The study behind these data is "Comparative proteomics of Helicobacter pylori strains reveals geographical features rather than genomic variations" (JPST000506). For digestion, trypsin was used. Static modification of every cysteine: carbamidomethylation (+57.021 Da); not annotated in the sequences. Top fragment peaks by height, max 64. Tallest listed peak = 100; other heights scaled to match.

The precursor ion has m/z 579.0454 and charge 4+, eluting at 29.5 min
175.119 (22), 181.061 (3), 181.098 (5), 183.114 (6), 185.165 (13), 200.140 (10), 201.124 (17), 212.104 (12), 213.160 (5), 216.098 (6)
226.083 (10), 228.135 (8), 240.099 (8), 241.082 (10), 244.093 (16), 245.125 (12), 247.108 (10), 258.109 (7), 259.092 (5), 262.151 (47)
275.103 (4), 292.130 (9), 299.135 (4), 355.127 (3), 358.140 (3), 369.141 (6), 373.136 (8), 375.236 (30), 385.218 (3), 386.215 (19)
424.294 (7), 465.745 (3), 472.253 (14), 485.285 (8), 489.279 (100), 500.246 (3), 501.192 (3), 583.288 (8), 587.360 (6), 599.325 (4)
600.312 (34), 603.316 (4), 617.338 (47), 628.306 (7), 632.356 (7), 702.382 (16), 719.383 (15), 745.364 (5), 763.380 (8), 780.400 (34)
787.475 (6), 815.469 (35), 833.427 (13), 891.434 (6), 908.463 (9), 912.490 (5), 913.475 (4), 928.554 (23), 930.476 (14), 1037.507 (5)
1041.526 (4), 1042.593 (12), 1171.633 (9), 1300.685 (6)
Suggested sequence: not identified
Observed mass: 2312.152 Da